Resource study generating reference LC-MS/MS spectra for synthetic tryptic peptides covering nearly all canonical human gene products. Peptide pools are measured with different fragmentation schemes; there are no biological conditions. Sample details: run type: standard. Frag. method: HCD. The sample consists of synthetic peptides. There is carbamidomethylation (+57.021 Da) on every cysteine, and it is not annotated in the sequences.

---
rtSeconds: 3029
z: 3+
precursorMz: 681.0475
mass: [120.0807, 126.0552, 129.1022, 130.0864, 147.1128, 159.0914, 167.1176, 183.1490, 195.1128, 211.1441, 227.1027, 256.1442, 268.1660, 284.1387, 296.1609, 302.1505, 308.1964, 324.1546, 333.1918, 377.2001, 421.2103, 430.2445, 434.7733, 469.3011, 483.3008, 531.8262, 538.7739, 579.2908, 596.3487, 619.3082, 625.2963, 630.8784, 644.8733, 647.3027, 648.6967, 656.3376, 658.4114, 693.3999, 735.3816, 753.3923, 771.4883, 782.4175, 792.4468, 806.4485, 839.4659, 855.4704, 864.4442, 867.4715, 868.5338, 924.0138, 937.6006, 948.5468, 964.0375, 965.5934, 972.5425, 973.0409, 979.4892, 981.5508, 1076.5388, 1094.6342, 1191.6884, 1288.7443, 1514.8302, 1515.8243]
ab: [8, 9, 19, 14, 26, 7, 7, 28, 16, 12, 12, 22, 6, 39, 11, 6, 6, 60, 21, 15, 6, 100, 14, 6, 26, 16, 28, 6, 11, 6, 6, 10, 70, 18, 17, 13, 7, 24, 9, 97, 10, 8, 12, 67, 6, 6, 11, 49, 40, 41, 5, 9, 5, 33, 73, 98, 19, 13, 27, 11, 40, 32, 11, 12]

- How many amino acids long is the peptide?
  Peptide length = 18 residues.

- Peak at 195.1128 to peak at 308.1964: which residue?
  That is a gap of 113.0836, so it matches leucine or isoleucine (L/I) (residue mass 113.0841).

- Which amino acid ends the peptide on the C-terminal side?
  Lysine, symbol K.

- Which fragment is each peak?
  [(147.1128, "y1"), (333.1918, "y2"), (430.2445, "y3"), (656.3376, "y5"), (753.3923, "y6"), (377.2001, "y6²⁺"), (979.4892, "y8"), (1076.5388, "y9"), (538.7739, "y9²⁺"), (782.4175, "y13²⁺"), (867.4715, "y15²⁺"), (924.0138, "y16²⁺"), (972.5425, "y17²⁺"), (648.6967, "y17³⁺"), (195.1128, "b2"), (308.1964, "b3"), (965.5934, "b9"), (483.3008, "b9²⁺"), (531.8262, "b10²⁺"), (1288.7443, "b12"), (644.8733, "b12²⁺"), (693.3999, "b13²⁺"), (806.4485, "b15²⁺"), (129.1022, "y1-H2O"), (130.0864, "y1-NH3"), (735.3816, "y6-H2O"), (167.1176, "a2"), (937.6006, "a9"), (183.1490, "internal PL-CO"), (211.1441, "internal PL"), (227.1027, "internal PE"), (256.1442, "internal PW-CO"), (268.1660, "internal PLG"), (284.1387, "internal PW"), (324.1546, "internal PPE"), (421.2103, "internal PPEP"), (647.3027, "internal PPEPPE"), (120.0807, "imm(F)"), (159.0914, "imm(W)"), (973.0409, "y17²⁺ 13C")]

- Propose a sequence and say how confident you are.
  {"PPLGILRFAPPEPPEPWK": "almost certain"}